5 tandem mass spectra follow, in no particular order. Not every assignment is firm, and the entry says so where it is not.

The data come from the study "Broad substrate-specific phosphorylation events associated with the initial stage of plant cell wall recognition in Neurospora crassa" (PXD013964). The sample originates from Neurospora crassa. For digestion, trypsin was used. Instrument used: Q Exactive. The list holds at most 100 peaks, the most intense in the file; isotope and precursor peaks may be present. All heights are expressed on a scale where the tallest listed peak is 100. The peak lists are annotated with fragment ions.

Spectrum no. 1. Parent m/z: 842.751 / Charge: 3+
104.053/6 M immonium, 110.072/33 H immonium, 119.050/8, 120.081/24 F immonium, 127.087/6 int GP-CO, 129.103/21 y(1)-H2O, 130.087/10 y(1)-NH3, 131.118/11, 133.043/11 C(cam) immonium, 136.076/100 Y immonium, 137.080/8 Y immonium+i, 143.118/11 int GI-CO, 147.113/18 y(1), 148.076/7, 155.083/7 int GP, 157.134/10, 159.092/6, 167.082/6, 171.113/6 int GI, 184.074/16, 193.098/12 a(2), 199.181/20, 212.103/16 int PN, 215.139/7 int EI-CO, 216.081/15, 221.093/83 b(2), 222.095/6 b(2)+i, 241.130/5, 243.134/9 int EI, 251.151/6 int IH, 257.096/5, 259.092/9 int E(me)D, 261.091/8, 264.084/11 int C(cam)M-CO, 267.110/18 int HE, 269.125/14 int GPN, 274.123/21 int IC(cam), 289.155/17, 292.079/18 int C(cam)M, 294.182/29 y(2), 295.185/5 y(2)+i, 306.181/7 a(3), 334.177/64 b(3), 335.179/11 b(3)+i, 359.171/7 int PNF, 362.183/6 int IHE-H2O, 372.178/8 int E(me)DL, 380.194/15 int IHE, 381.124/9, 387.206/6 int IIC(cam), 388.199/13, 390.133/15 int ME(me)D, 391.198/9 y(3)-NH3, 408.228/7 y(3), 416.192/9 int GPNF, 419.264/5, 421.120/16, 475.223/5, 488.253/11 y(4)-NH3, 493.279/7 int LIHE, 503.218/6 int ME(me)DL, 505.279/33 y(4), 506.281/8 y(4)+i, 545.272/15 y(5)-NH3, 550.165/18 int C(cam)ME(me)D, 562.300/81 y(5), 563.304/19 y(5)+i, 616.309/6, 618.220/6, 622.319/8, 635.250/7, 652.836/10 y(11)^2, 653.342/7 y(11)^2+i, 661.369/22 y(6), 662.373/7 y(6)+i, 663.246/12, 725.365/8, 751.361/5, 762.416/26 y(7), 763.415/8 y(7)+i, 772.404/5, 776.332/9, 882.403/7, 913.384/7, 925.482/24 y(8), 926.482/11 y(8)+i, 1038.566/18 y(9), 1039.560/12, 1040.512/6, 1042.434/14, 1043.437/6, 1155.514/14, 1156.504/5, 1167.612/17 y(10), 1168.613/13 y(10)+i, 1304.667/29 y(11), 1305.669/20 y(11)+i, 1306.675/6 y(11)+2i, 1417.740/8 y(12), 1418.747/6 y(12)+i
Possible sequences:
1. YGIIC(cam)ME(me)DLIHEIYTVGPNFK: 60%
2. YGIIC(cam)MED(me)LIHEIYTVGPNFK: 25%
Protein match: Large ribosomal subunit protein uL30 (rpl-7, Q7SBD5)

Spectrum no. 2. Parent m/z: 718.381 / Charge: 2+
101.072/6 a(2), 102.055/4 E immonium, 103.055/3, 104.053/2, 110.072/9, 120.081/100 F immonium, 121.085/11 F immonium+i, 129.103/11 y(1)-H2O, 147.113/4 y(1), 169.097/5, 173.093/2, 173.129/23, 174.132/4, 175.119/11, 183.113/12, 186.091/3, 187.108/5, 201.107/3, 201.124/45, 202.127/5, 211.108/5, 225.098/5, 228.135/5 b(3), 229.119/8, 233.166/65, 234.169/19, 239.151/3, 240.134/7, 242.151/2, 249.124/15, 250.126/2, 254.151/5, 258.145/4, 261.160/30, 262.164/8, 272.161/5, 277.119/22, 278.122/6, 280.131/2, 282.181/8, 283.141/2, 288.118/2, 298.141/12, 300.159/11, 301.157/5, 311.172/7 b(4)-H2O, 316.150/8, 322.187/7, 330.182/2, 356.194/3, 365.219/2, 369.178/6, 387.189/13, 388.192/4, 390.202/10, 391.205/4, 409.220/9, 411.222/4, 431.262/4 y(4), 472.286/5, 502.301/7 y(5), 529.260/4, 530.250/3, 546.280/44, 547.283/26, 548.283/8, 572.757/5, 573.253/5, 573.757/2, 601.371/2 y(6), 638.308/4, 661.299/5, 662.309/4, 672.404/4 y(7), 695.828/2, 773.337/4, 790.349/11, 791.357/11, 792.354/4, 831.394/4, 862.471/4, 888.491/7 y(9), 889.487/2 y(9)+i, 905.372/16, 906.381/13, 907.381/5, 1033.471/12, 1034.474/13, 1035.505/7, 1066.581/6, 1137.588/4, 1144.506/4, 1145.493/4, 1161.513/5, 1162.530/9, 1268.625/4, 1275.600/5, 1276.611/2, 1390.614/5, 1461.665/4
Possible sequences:
1. AGVTAFSEAVANAVK via the M+1 peak: 90%
Backbone bonds with an ion: 7 of 14
Protein match: Protein sey1 (sey1, Q9P5X6)

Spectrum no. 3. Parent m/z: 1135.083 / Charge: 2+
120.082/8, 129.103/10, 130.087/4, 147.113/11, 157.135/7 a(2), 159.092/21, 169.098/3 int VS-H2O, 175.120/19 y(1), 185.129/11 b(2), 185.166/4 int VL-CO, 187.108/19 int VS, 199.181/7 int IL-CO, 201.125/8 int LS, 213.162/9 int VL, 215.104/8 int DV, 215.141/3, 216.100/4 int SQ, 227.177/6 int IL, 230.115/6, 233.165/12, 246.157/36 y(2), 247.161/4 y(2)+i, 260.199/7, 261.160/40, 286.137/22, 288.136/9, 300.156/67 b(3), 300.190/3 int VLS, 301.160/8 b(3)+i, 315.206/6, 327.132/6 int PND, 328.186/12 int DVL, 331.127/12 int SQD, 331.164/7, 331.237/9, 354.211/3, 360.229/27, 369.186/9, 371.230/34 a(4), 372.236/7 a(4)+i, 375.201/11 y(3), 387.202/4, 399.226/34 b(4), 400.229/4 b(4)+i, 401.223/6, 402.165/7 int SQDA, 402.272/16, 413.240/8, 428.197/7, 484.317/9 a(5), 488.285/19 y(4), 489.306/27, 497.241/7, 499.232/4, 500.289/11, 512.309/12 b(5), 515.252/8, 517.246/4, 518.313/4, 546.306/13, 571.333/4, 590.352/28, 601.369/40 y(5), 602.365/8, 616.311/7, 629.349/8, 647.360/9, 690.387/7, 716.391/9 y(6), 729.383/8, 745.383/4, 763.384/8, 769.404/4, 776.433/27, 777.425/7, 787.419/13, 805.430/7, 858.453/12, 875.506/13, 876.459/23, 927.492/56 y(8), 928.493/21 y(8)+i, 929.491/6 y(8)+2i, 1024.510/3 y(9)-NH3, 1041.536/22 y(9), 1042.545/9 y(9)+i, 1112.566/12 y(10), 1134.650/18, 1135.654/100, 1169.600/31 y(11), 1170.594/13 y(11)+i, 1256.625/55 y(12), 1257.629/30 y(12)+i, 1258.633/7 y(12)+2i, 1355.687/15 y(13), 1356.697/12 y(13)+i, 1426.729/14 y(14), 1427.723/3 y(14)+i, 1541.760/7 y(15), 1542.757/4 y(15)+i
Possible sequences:
1. LADVLSQDAVSGANPNDILEAR via the M+1 peak: 99%
Backbone bonds with an ion: 18 of 21
Protein match: Signal recognition particle subunit SRP68 (NCU10927, A7UWE1)

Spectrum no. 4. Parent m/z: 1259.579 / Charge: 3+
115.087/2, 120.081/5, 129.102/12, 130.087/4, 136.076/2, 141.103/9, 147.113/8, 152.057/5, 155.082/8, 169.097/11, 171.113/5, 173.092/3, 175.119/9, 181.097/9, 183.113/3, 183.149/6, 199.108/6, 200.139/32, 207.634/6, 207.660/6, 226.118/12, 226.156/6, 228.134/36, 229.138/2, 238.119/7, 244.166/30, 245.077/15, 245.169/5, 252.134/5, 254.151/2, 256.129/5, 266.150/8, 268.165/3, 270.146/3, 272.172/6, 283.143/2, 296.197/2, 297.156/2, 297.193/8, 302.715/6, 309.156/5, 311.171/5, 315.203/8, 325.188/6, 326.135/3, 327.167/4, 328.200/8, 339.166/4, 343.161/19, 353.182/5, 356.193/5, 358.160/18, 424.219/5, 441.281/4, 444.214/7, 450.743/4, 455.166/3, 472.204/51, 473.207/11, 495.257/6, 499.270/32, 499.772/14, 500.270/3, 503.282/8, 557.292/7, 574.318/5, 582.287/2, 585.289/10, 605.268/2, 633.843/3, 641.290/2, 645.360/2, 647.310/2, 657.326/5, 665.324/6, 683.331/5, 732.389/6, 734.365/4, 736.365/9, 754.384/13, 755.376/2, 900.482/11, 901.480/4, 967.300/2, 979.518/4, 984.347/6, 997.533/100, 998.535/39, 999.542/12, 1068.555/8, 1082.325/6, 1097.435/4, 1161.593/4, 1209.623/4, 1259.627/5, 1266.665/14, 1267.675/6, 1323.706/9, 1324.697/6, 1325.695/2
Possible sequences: not identified

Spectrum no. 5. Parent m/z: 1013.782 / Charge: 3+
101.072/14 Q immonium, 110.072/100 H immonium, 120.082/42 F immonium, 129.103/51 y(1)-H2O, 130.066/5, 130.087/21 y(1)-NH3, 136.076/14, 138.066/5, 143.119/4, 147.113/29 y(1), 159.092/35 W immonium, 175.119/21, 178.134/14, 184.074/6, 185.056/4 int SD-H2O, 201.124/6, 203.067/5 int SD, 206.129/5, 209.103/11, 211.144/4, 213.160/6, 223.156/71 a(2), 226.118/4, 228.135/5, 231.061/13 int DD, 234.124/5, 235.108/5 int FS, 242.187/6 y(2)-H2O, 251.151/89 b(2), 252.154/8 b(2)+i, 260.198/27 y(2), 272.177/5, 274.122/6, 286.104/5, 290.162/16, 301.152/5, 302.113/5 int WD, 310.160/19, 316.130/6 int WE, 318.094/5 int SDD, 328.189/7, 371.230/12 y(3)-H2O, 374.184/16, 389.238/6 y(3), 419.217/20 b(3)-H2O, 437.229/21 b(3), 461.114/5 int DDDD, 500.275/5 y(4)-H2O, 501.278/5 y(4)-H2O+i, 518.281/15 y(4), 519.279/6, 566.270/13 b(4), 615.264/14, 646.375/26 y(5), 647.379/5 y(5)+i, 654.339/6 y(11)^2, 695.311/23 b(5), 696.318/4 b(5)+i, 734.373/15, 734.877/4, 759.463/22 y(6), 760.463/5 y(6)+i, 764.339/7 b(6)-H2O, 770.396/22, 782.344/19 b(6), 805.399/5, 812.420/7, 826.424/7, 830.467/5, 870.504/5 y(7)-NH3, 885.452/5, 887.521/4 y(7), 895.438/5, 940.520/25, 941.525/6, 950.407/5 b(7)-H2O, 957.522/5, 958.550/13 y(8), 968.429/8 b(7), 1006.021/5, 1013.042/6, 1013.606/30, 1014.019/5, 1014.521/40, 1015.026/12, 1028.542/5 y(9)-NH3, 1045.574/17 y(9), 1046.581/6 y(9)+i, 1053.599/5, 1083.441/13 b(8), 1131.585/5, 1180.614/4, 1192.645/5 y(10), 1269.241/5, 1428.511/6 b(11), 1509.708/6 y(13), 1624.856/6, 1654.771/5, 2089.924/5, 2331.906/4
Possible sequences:
1. HLWEESWDDDDTSDDFSAQLKEELK via the M+1 peak: 99%
Backbone bonds with an ion: 20 of 24
Protein match: Putative 26S proteasome complex subunit sem-1 (sem-1, Q7SA04)